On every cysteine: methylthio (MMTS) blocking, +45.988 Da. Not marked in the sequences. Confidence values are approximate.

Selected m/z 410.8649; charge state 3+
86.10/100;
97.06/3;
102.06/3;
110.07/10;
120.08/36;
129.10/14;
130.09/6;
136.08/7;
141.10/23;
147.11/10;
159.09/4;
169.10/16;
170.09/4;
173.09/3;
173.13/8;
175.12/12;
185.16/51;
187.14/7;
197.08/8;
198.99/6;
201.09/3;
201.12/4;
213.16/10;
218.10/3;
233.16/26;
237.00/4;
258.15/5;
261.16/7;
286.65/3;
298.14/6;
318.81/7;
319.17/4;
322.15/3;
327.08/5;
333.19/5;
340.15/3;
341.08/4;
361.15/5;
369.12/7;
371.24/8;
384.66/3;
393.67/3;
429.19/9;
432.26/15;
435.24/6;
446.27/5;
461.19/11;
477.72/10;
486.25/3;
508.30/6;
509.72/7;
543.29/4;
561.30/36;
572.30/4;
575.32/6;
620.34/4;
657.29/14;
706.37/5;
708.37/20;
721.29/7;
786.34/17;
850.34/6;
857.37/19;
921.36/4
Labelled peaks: 86.10 is imm L/I | 102.06 is imm E | 110.07 is imm H | 175.12 is y1 | 185.16 is a2 | 213.16 is b2 | 258.15 is y2-CH4SO | 286.65 is y4++ | 298.14 is int PAE | 322.15 is y2 | 340.15 is y8+++ | 361.15 is y5++ | 371.24 is y3-CH4SO | 429.19 is y7-CH4SO++ | 435.24 is y3 | 461.19 is y7++ | 477.72 is y8-CH4SO++ | 508.30 is y4-CH4SO | 509.72 is y8++ | 572.30 is y4 | 657.29 is y5-CH4SO | 721.29 is y5 | 786.34 is y6-CH4SO | 850.34 is y6 | 857.37 is y7-CH4SO
Possible identities: {"LVPAECHLM[Oxidation]R": 0.99}
PTMs: oxidation on M9
Theoretical neutral mass: 1229.5719 Da
Source protein: Calcium-transporting ATPase 1 (PMR1, P13586)
Species: Saccharomyces cerevisiae
Observed mass: 1229.573 Da

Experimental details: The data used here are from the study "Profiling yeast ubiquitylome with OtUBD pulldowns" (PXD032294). The sample is from Saccharomyces cerevisiae. Digestion enzyme: trypsin. The data come from Q Exactive.